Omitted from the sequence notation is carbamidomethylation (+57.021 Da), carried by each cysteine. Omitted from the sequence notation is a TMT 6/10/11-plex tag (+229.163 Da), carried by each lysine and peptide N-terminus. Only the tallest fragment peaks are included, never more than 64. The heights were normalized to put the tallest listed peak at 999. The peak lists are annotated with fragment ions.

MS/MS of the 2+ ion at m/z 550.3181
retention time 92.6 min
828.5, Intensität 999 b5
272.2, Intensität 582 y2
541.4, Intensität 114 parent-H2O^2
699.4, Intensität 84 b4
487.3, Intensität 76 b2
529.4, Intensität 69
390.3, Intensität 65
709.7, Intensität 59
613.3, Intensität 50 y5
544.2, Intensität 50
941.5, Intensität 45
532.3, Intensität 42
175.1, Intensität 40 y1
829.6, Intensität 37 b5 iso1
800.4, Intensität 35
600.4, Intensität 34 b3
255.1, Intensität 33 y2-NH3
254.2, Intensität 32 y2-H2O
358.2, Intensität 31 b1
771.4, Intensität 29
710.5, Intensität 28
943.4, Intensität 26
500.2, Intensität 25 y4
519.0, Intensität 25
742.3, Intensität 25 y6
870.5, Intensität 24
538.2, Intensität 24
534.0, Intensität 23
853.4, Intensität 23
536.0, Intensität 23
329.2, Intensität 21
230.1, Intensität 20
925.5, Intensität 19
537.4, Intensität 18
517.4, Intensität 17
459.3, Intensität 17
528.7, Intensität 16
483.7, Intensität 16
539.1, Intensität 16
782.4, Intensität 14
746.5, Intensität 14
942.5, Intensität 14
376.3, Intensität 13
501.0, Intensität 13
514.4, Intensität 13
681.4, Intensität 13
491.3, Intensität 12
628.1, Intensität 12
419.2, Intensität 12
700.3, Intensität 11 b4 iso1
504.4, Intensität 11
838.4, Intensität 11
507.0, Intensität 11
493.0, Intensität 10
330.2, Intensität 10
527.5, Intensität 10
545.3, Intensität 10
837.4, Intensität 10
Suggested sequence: QELVEPR (99%)
Elemental formula: C45[13C]4H83N12[15N]O15 | Precursor mass error: -1.8 ppm | Explained intensity: 69% | Bond coverage: 6 of 6 | Neutral mass: 1098.622 Da | Specificity: one end was not made by the enzyme | Residues the ladder does not order: none

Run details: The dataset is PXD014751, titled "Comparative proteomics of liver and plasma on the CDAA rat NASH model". Source organism: Rattus norvegicus. The sample: strain: Han Wistar (RjHan:WI); time: 12 weeks on diet; diet: CDAA and CSAA animals mixed in one TMT plex. The sample was digested using trypsin. Mass spectrometer Orbitrap Fusion Lumos, fragmentation CID. Fragment m/z values are accurate only to about 0.5.